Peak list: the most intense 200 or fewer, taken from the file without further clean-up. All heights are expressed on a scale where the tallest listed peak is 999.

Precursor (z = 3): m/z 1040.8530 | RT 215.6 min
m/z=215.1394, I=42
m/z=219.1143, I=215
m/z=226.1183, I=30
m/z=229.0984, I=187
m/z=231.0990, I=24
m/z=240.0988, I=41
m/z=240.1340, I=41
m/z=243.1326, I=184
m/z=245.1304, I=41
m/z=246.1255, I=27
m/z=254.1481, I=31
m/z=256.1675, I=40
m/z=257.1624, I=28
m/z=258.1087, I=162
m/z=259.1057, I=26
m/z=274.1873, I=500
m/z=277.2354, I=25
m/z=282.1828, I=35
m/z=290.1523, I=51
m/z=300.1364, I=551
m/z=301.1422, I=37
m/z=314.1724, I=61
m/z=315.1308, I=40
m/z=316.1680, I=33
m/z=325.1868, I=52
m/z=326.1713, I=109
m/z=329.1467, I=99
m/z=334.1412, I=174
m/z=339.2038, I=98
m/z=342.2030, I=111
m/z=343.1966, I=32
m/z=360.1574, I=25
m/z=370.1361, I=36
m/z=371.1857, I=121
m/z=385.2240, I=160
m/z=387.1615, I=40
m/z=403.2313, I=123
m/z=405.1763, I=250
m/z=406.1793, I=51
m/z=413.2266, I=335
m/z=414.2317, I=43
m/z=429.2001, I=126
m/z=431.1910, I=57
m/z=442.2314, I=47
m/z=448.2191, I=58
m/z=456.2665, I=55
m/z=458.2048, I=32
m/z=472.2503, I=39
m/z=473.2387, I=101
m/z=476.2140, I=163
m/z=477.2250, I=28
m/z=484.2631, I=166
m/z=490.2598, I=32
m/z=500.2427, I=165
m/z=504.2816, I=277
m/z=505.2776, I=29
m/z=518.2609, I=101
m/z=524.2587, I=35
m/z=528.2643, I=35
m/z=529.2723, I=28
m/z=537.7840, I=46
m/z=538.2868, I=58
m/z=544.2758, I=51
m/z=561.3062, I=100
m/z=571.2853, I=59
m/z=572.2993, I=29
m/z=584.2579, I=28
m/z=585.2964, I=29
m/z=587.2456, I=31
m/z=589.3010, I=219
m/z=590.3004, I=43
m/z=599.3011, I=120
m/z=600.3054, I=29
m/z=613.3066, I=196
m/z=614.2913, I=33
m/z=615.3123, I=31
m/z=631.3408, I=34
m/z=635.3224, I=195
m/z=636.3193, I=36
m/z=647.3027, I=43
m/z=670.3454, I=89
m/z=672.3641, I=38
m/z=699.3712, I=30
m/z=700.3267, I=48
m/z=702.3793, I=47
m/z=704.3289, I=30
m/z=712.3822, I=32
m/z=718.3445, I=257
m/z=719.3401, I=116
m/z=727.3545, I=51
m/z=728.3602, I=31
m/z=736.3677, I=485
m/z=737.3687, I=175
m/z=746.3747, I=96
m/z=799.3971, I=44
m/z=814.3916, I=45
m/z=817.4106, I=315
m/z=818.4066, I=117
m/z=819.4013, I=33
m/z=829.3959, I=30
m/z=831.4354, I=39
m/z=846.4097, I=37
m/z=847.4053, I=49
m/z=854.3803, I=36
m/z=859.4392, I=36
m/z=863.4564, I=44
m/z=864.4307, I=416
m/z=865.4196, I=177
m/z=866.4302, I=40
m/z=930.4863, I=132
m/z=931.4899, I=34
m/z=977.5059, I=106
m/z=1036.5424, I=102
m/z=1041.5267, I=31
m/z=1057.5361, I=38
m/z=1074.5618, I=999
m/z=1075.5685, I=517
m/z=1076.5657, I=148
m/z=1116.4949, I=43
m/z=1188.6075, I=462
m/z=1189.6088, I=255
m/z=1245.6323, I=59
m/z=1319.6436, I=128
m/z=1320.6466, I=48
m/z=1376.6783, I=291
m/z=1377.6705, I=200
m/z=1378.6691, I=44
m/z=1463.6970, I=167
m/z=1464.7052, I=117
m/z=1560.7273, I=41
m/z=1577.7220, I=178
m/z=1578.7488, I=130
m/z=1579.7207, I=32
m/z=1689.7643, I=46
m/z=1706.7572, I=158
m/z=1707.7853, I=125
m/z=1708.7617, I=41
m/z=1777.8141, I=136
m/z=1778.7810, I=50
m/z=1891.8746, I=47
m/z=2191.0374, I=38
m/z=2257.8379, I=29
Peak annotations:
mz,ion
274.1873,y2 +VR
403.2313,y3 +E
504.2816,y4 +T
635.3224,y5 +M
736.3677,y6 +T
864.4307,y7 +Q
977.5059,y8 +I
1074.5618,y9 +P
537.7840,y9^2
1188.6075,y10 +N
1319.6436,y11 +M
1376.6783,y12 +G
1463.6970,y13 +S
1578.7488,y14 +N[+0.9840]
1707.7853,y15 +E
854.3803,y15^2
1778.7810,y16 +A
1891.8746,y17 +L
2191.0374,y20 +PMA
219.1143,b2 +AF
290.1523,b3 +A
405.1763,b4 +D
476.2140,b5 +A
589.3010,b6 +L
718.3445,b7 +E
817.4106,b8 +V
930.4863,b9 +I
257.1624,y2-17
385.2240,y3-18
846.4097,y7-18
847.4053,y7-17
1057.5361,y9-17
1560.7273,y14-18
1689.7643,y15-18
387.1615,b4-18
458.2048,b5-18
571.2853,b6-18
700.3267,b7-18
799.3971,b8-18
448.2191,a5
561.3062,a6
215.1394,int LE-28
231.0990,int TE
243.1326,int LE
256.1675,int ALA
258.1087,int ADA
300.1364,int PMA
314.1724,int ALE
316.1680,int MAL
325.1868,int NPI
334.1412,int FAD
339.2038,int PIQ
342.2030,int LEV
343.1966,int IQT
429.2001,int DALE
484.2631,int PMALA
613.3066,int PMALAE
301.1422,int PMA M+1
406.1793,b4 M+1
538.2868,y9^2 M+1
590.3004,b6 M+1
737.3687,y6 M+1
818.4066,b8 M+1
931.4899,b9 M+1
1075.5685,y9 M+1
1076.5657,y9 M+2
1189.6088,y10 M+1
1320.6466,y11 M+1
1377.6705,y12 M+1
1378.6691,y12 M+2
1464.7052,y13 M+1
Best match: AFADALEVIPMALAEN[+0.9840]SGMNPIQTMTEVR [possible]; or AFADALEVIPMALAENSGMNPIQTMTEVR isolated at M+1 [possible]
Deamidation and a 13C precursor both add about 1 Da.
Protein: T-complex protein 1 subunit epsilon (CCT5, A0ABI7YZ56)
Protein positions: 450-478
Taxon: Felis catus
Measured neutral mass: 3119.537 Da

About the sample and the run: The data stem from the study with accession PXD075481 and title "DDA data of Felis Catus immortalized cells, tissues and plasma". The sample derives from Felis catus. Sample details: material: brain tissue; health: healthy. Peptides were produced with trypsin as the protease. Instrument and fragmentation method: Q Exactive HF, HCD.